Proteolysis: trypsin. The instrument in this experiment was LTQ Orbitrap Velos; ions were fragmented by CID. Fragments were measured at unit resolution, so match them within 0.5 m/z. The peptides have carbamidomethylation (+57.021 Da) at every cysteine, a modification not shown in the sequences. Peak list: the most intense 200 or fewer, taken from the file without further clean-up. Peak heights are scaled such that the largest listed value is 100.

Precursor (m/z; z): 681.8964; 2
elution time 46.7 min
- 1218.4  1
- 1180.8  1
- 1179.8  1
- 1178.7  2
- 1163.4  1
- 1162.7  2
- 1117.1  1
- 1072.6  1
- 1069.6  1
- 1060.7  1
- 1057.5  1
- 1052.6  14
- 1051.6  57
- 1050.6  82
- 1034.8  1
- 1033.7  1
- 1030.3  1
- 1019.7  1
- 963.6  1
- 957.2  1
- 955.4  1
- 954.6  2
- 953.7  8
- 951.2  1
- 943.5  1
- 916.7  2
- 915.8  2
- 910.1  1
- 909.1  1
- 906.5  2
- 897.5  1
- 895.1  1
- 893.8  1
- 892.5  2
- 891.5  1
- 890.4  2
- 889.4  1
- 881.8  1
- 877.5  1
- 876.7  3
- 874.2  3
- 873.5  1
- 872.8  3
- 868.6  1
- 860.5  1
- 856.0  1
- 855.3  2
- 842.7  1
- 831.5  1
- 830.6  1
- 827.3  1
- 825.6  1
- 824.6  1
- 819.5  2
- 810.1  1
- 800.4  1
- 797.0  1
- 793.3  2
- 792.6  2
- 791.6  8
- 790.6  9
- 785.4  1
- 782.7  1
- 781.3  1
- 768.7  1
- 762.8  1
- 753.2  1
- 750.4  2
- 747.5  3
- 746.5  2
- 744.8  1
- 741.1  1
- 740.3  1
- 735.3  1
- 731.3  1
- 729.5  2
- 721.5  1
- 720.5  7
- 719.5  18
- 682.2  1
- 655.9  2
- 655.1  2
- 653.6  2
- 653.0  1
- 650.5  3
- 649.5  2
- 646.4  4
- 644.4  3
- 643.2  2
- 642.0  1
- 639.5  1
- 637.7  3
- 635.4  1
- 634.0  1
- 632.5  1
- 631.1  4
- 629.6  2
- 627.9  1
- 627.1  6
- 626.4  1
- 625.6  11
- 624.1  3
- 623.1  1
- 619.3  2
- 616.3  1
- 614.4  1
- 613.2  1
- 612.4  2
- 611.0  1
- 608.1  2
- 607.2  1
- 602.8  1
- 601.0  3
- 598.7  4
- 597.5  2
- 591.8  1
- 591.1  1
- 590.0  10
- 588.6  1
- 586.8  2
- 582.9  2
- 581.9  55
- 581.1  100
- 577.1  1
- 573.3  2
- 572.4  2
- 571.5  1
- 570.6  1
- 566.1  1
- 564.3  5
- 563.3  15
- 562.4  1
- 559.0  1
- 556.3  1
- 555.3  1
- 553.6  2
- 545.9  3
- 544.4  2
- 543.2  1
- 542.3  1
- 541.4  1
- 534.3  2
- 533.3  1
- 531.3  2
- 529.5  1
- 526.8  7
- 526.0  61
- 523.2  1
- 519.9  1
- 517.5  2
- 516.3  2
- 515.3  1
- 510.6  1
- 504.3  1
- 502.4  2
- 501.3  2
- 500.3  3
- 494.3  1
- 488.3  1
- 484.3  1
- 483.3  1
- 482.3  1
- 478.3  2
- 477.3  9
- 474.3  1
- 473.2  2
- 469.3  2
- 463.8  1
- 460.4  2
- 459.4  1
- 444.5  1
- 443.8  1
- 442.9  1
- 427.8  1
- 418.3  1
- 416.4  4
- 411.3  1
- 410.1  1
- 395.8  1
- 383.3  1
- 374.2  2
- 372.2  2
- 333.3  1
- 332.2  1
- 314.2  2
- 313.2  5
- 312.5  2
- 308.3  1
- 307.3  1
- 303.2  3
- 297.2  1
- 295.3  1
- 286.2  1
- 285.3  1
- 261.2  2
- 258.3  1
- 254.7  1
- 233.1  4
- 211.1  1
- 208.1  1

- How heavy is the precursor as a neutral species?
  Neutral mass: 1361.778 Da; formula: (m/z − 1.00728) × 2.

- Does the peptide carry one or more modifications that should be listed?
  No modification to report.

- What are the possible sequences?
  {"LAQPYAGVFLKR": "near certain, 99%"}

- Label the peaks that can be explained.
  303.2 y2+; 313.2 b3+; 416.4 y3+; 477.3 y8++; 526.0 y9++; 563.3 y4+; 564.3 y4+ M+1; 573.3 b5+; 590.0 y10++; 625.6 y11++; 644.4 b6+; 719.5 y6+; 720.5 y6+ M+1; 790.6 y7+; 953.7 y8+; 954.6 y8+ M+1; 1050.6 y9+; 1051.6 y9+ M+1

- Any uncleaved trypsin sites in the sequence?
  1 missed: after K11.

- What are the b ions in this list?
  b3, b5 and b6.

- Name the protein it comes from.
  Lon protease homolog, mitochondrial (LONP1, A0A8D1J7Z7), residues 160 to 171.

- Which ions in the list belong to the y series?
  y2, y3, y4, y6, y7, y8, y9, y10 and y11.